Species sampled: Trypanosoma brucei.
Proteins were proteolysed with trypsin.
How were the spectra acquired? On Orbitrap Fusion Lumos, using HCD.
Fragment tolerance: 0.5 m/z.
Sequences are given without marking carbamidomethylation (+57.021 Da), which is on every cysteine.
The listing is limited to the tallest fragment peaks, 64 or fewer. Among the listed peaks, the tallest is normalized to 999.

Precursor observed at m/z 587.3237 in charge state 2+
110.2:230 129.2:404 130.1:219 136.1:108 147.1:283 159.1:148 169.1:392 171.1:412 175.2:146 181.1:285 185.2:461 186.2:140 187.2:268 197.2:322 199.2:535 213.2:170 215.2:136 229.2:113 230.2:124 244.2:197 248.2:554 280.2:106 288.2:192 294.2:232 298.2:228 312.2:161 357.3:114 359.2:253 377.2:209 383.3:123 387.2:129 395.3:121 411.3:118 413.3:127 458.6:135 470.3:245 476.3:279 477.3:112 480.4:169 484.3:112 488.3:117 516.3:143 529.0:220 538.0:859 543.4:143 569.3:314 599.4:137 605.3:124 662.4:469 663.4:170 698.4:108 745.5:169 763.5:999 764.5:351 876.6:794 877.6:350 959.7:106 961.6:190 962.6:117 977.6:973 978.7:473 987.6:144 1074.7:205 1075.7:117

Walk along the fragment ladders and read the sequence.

Given a precursor m/z of 587.3237 and a charge of 2+, the neutral mass equals 1172.633 Da.

Series: y; read from: C-terminus; start: water plus a proton (19.018):
y1 147.1: +128.1 = K/Q
y2 248.2: +101.1 = T
y3 377.2: +129.0 = E
y4 476.3: +99.1 = V
y5 605.3: +129.0 = E
y6 662.4: +57.1 = G
y7 763.5: +101.1 = T
y8 876.6: +113.1 = L/I
y9 977.6: +101.0 = T
y10 1074.7: +97.1 = P
Interval from the last y ion to the full peptide (MH+): 98.9 = V

b ions: N-terminus first, starting mass one proton (1.007):
b2 197.2: +196.2 = a gap that could be P + V
b3 298.2: +101.0 = T
b4 411.3: +113.1 = L/I
b6 569.3: +158.0 = a gap that could be A + S, or G + T
b7 698.4: +129.1 = E

We match the spectrum to VPTLTGEVETK, calculated mass 1172.629 Da. Caveat: nothing in these steps tells L from I or K from Q.

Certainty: confident, 99%
Peak assignments: 763.5 [y7], 977.6 [y9], 538.0 [y10++], 876.6 [y8], 248.2 [y2], 978.7 [y9 isotope], 662.4 [y6], 129.2 [y1-H2O], 169.1 [a2], 764.5 [y7 isotope], 877.6 [y8 isotope], 197.2 [b2], 569.3 [b6], 147.1 [y1], 476.3 [y4], 359.2 [y3-H2O], 298.2 [b3], 377.2 [y3], 1074.7 [y10], 663.4 [y6 isotope], 745.5 [y7-H2O], 230.2 [y2-H2O], 605.3 [y5], 383.3 [a4], 411.3 [b4], 1075.7 [y10 isotope], 477.3 [y4 isotope], 698.4 [b7], 280.2 [b3-H2O]